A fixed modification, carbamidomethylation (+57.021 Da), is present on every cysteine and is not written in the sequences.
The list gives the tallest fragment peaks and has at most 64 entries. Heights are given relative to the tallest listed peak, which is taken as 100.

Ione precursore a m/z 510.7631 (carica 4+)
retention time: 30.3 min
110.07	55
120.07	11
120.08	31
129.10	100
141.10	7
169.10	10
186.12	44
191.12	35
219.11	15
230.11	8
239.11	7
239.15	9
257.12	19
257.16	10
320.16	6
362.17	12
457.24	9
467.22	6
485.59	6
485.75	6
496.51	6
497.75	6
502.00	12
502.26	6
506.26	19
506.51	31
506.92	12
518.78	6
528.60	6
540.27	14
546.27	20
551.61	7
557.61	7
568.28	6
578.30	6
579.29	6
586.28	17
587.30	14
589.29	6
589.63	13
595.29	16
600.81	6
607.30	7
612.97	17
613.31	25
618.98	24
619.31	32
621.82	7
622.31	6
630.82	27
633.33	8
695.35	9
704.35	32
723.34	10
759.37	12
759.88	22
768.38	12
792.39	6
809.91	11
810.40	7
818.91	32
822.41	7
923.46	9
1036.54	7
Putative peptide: GKAFTQFSHLTVHESIHT
Certainty: near certain
Could also be: none
Modifications: none
Formula: C92H138N26O27
Precursor error: +0.4 ppm
Share of listed intensity explained: 73%
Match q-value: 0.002
Order not fixed by the main ion series: G1-K2
Labelled peaks:
- immonium H, 110.07
- y1, 120.07
- b3-H2O++, 120.08
- b2-NH3, 169.10
- b2, 186.12
- internal AF-CO, 191.12
- internal AF, 219.11
- internal TQ, 230.11
- y2-H2O, 239.11
- b3-H2O, 239.15
- y2, 257.12
- b3, 257.16
- internal AFT, 320.16
- y6++, 362.17
- y4, 457.24
- internal TVHE, 467.22
- b13+++, 485.59
- prec-H2O++++, 506.26
- prec-NH3++++, 506.51
- y9++, 518.78
- b14+++, 528.60
- y14+++, 546.27
- b15+++, 557.61
- y5-H2O, 568.28
- y10-H2O++, 578.30
- y5, 586.28
- y10++, 587.30
- y15+++, 595.29
- b11-H2O++, 600.81
- y16+++, 618.98
- y16+++ 13C, 619.31
- y11-H2O++, 621.82
- y11++, 630.82
- b6, 633.33
- y12-H2O++, 695.35
- y12++, 704.35
- y6, 723.34
- y13-H2O++, 759.37
- y13-NH3++, 759.88
- y13++, 768.38
- y14-H2O++, 809.91
- y14-NH3++, 810.40
- y14++, 818.91
- y7, 822.41
- y8, 923.46
- y9, 1036.54

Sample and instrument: The sample: run type: standard; material: synthetic tryptic peptide pool. Spectra from Orbitrap Fusion ETD, fragmentation method HCD. Material: synthetic peptides.